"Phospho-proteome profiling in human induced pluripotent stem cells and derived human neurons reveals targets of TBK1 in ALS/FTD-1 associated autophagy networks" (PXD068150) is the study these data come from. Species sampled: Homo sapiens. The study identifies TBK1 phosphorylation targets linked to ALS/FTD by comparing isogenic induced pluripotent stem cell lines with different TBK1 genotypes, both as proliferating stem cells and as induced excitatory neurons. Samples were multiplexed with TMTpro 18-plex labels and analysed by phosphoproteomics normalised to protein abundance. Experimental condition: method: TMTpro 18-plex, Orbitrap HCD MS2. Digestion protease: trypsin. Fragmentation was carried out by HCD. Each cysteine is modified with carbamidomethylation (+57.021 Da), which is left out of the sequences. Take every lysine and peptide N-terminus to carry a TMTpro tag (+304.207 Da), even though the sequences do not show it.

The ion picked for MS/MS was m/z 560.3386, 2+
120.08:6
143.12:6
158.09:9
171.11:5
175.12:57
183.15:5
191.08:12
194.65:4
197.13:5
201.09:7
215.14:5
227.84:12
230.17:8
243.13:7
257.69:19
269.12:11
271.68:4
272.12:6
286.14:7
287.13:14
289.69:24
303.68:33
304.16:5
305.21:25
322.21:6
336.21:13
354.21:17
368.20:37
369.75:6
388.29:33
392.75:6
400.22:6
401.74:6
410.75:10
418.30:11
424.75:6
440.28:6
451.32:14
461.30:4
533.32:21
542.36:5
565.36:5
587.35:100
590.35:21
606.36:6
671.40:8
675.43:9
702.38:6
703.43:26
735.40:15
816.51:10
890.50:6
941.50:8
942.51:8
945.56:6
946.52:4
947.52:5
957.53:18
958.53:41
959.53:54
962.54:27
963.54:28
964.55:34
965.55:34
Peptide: LDGLLER [70%]; IDGILER [25%]
Marked peaks under the best match:
- y5, 587.35
- y1, 175.12
- b4, 703.43
- intact tag, 305.21
- b2, 533.32
- b3, 590.35
- y2-17, 287.13
- b1, 418.30
- b5, 816.51
- y1-17, 158.09
- a4, 675.43
- internal DGL, 286.14
- y6, 702.38
- b6, 945.56
- y3-17, 400.22
- y2, 304.16